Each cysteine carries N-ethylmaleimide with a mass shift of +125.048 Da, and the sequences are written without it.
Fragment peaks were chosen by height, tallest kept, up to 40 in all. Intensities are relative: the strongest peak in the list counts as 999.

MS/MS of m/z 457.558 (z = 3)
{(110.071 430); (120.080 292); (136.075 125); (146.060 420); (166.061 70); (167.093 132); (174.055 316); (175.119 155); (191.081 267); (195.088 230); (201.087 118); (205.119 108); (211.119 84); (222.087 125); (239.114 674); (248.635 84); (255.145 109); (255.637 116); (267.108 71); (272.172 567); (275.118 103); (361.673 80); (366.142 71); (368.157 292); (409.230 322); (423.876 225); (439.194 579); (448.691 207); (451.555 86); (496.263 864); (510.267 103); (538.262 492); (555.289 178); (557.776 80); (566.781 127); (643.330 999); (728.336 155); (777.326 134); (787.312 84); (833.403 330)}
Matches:
- THEAVW(+3.99)FSHPR: 0.90
Modified residues: oxidation to kynurenine on W6
Chemical formula: C62H87N19O17
Calculated monoisotopic mass: 1369.6527 Da
From protein: FGENESH: predicted gene_6.216 protein (FGENESH: predicted gene_6.216, A0A061B553)
Taxon: Rhodotorula toruloides
Measured neutral mass: 1369.652 Da
Fragment assignments: y5 at 643.330 | y4 at 496.263 | b2 at 239.114 | b4 at 439.194 | y2 at 272.172 | b5 at 538.262 | imm H at 110.071 | y6 at 833.403 | y3 at 409.230 | b3 at 368.157 | imm F at 120.080 | y10³⁺ at 423.876 | y1 at 175.119 | b6 at 728.336 | y9²⁺ at 566.781 | int EA at 201.087 | y2-NH3 at 255.145 | y3²⁺ at 205.119 | a5 at 510.267 | precursor-H2O³⁺ at 451.555 | a2 at 211.119 | y4²⁺ at 248.635 | y9-H2O²⁺ at 557.776 | int HE at 267.108

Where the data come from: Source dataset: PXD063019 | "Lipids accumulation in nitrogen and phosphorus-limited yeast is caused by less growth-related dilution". Species in the dataset: Yarrowia lipolytica and Rhodotorula toruloides. Experimental condition: strain: IFO0880; material: cells; method: label-free data-dependent acquisition, Orbitrap Fusion Lumos. Protease for the digest: trypsin. How were the ions fragmented? By HCD.